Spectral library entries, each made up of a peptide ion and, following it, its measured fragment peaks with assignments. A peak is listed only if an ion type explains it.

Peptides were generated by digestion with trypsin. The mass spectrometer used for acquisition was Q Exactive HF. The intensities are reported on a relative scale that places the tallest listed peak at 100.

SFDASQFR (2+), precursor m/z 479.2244
175.118 12 y1
207.112 100 a2
235.106 10 b2
350.136 7 b3
537.279 22 y4
608.314 36 y5
723.337 59 y6
Certainty: near certain, 99%

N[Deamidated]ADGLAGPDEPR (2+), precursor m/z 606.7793
159.076 26 a2
175.118 18 y1
187.071 13 b2
244.093 8 internal-ADG
272.172 61 y2
302.098 10 b3
359.120 10 b4
401.215 12 y3
613.294 15 y5
670.312 52 y6
741.349 100 y7
Certainty: near certain, 98%